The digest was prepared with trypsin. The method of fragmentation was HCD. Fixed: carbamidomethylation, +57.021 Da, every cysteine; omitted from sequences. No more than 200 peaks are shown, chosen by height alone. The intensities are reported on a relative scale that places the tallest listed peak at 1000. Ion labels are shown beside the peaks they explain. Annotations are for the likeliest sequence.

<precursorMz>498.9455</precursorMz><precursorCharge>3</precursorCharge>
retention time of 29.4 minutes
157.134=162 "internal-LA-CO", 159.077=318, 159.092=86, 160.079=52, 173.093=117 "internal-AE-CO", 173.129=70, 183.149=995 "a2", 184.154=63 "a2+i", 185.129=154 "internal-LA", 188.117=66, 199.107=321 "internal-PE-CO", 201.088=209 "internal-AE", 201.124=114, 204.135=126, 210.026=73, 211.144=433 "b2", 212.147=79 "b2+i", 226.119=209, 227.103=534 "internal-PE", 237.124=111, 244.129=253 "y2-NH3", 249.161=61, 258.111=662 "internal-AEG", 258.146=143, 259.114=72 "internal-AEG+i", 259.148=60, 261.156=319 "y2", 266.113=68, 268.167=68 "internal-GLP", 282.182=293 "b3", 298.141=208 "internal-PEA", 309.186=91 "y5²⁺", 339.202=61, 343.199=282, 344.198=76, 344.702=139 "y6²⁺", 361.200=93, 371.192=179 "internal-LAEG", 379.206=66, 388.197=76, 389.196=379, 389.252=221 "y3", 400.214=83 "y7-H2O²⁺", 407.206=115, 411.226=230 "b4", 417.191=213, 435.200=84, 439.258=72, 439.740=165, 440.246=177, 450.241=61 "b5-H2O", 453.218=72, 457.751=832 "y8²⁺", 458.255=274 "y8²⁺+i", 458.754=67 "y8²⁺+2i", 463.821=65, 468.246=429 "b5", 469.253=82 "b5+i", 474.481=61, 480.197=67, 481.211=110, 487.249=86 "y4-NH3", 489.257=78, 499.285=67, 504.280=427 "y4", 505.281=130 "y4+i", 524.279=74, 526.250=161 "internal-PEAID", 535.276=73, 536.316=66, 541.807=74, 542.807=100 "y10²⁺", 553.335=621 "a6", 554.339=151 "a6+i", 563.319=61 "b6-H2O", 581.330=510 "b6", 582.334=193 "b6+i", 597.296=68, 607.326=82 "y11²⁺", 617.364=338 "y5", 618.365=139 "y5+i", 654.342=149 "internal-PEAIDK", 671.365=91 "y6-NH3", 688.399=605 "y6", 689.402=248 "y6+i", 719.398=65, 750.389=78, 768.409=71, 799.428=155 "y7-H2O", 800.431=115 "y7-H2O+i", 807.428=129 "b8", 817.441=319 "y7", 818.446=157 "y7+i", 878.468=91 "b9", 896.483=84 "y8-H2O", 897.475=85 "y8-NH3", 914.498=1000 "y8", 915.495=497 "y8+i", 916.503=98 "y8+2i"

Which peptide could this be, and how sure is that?
  PLAEGLPEAIDKNK 0.99

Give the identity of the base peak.
Identity of m/z 914.498: y8 - the last 8 residues (PEAIDKNK), charge 1+.

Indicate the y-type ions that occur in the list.
y2, y3, y4, y5, y6, y7, y8, y10 and y11.